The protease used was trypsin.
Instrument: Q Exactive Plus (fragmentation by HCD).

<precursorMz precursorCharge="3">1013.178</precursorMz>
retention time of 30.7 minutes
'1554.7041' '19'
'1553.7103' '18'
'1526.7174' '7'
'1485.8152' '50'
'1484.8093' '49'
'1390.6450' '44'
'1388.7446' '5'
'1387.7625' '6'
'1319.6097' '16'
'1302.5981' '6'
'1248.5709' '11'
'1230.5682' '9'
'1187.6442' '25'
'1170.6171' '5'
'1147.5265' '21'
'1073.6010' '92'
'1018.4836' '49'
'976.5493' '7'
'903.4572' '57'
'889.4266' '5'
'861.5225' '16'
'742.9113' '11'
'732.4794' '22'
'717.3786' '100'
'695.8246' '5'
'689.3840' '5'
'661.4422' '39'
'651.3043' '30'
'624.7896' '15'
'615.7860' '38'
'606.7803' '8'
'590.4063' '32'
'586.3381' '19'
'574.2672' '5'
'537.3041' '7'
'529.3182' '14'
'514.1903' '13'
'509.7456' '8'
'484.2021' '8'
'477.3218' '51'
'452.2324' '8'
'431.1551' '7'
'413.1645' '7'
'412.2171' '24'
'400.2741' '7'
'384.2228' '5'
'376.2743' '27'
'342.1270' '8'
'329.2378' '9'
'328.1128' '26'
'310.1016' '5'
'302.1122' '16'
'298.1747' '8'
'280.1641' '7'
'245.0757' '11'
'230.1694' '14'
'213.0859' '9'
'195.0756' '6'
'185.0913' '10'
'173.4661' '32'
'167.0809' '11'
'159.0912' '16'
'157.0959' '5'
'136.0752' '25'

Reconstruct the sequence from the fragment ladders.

The precursor ion (m/z 1013.178, charge 3+) has a neutral mass of 3036.512 Da.

Series: y; read from: C-terminus; start: water plus a proton (19.018):
y1 376.2743: +357.2565 = K(+229.16)
y2 477.3218: +101.0475 = T
y3 590.4063: +113.0845 = L/I
y4 661.4422: +71.0359 = A
y5 732.4794: +71.0372 = A
y6 861.5225: +129.0431 = E
y7 976.5493: +115.0268 = D
y8 1073.6010: +97.0517 = P
y9 1187.6442: +114.0432 = N
y11 1387.7625: +200.1183 = a gap that fits L/I + S, or T + V (order open)
y12 1484.8093: +97.0468 = P
From: last y ion; to: whole peptide (MH+); difference: 1552.71 = residues not identified by this step

b ions read from the N-terminal end; the starting point is a proton (1.007):
b1 329.2378: +328.2305 = V with the terminal +229.16
b2 400.2741: +71.0363 = A
b3 529.3182: +129.0441 = E
b4 586.3381: +57.0199 = G
b5 717.3786: +131.0405 = M
b6 903.4572: +186.0786 = W
b7 1018.4836: +115.0264 = D
b8 1147.5265: +129.0429 = E
b9 1248.5709: +101.0444 = T
b10 1319.6097: +71.0388 = A
b11 1390.6450: +71.0353 = A
b12 1553.7103: +163.0653 = Y

So far the sequence reads (tmt)-VAEGMWDETAAYP<200.1183>NPDEAALTK(tmt), with masses in place of the unread parts. Mass does not tell L from I, so L stands for either.

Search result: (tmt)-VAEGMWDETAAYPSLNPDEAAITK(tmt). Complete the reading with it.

SL weighs 200.116, for the gap of 200.1183.
Total: 3036.516 Da calculated, 3036.512 Da from the precursor.

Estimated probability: 0.99
Identified fragments:
imm. Y: 136.0752
int. PS-CO: 157.0959
imm. W: 159.0912
int. PS-H2O: 167.0809
int. PS: 185.0913
int. PD: 213.0859
cleaved tag: 230.1694
int. DE: 245.0757
int. PSL-H2O: 280.1641
int. PSL: 298.1747
int. WD: 302.1122
b1: 329.2378
int. PDE: 342.1270
y1: 376.2743
b2: 400.2741
int. PSLN: 412.2171
int. PDEA: 413.1645
int. WDE: 431.1551
y2: 477.3218
int. PDEAA: 484.2021
b3: 529.3182
y8 2+: 537.3041
b4: 586.3381
y3: 590.4063
y4: 661.4422
a5: 689.3840
b5: 717.3786
y5: 732.4794
y12 2+: 742.9113
y6: 861.5225
b6: 903.4572
y7: 976.5493
b7: 1018.4836
y8: 1073.6010
b8: 1147.5265
y9-NH3: 1170.6171
y9: 1187.6442
b9-H2O: 1230.5682
b9: 1248.5709
b10: 1319.6097
y11: 1387.7625
b11: 1390.6450
y12: 1484.8093
y12 M+1: 1485.8152
b12: 1553.7103
b12 M+1: 1554.7041